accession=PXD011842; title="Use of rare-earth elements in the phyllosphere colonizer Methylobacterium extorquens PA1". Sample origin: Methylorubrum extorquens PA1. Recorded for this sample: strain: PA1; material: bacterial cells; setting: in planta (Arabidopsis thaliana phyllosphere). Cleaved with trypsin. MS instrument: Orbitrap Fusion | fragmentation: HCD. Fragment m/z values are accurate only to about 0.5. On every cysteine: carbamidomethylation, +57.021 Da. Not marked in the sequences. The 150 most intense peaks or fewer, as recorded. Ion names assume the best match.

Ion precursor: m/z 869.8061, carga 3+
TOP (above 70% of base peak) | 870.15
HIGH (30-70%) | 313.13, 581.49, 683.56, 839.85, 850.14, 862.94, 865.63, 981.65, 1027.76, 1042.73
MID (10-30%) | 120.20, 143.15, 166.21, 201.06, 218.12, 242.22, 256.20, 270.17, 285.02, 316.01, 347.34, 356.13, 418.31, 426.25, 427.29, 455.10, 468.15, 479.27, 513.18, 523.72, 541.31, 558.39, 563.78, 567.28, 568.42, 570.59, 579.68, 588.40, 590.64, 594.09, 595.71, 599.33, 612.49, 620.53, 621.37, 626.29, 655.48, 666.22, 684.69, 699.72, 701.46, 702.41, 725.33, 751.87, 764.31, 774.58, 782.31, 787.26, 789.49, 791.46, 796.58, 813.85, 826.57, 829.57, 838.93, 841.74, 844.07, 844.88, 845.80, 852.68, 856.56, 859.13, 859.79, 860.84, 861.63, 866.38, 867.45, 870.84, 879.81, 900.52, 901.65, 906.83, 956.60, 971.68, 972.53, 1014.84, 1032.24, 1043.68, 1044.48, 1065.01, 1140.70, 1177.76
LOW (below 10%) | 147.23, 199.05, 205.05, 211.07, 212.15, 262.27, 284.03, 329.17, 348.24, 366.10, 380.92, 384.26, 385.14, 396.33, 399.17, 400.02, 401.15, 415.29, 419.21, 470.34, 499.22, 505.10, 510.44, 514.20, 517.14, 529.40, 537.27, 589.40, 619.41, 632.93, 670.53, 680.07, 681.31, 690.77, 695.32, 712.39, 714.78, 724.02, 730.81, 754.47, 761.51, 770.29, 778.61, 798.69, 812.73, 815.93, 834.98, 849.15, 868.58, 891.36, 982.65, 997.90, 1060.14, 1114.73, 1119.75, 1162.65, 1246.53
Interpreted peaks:
147.23: y1 +K
347.34: y3 +EA
418.31: y4 +A
588.40: y6 +AV
701.46: y7 +I
829.57: y8 +Q
900.52: y9 +A
971.68: y10 +A
1042.73: y11 +A
813.85: y17^2
906.83: y19^2 +AN
242.22: b3 +AGL
541.31: b6 +AID
612.49: b7 +A
683.56: b8 +A
796.58: b9 +L
981.65: b11 +AN
626.29: b14^2 +PTA
690.77: b15^2 +E
774.58: b17-H2O^2
419.21: y4 13C
589.40: y6 13C
684.69: b8 13C
901.65: y9 13C
982.65: b11 13C
1043.68: y11 13C
ID: AGLAIDAALANPTAESVAAAQIAVAEAK, probability 99%
Modified residues: none
Monoisotopic mass: 2606.3915 Da
Precursor mass error: +1.9 ppm
Cleavages seen: 17 of 27